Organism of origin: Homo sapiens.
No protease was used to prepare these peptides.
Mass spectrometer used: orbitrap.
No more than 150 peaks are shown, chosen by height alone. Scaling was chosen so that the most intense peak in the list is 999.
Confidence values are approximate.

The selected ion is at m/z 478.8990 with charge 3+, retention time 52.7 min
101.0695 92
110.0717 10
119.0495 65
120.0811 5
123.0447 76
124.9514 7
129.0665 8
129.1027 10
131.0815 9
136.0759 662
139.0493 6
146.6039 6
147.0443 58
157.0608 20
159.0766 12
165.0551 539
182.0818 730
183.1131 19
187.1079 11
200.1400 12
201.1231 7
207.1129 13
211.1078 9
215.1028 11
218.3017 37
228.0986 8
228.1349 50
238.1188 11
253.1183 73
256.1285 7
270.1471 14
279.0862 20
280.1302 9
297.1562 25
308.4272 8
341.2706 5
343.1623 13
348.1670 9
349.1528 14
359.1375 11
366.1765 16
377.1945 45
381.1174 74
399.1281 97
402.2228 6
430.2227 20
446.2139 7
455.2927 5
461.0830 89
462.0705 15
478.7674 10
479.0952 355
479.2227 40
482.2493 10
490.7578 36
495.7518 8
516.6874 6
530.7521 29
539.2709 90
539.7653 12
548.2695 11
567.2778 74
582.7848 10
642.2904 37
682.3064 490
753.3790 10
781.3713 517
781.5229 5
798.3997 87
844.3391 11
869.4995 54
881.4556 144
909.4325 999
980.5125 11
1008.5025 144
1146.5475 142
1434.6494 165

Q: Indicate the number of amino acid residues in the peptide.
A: Number of residues: 12.

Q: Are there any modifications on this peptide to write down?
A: No, there is none to report.

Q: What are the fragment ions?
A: 101.0695 [immonium Q] | 110.0717 [immonium H] | 131.0815 [int. SA-CO] | 136.0759 [immonium Y] | 159.0766 [int. SA] | 182.0818 [y1+] | 187.1079 [int. VS] | 200.1400 [int. VQ-CO] | 215.1028 [int. DV] | 228.1349 [int. VQ] | 253.1183 [y2+] | 343.1623 [int. DVQ] | 402.2228 [a3+] | 430.2227 [b3+] | 446.2139 [b7-H2O++] | 495.7518 [b8-H2O++] | 548.2695 [b9++] | 567.2778 [b4+] | 582.7848 [b10-H2O++] | 682.3064 [b5+] | 753.3790 [y7+] | 781.3713 [b6+] | 909.4325 [b7+] | 980.5125 [a8+] | 1008.5025 [b8+]

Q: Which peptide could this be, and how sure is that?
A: {"RSWHDVQVSSAY": "confident, 99%"}

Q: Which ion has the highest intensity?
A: Assignment for m/z 909.4325: b7+, i.e. the first 7 residues (RSWHDVQ), charge 1+.

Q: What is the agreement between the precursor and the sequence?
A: Compared with the calculated m/z (478.8969), the error amounts to +4.5 ppm.

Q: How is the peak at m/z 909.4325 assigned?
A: The peak at m/z 909.4325 is the ion b7+, which here means the first 7 residues (RSWHDVQ), charge 1+.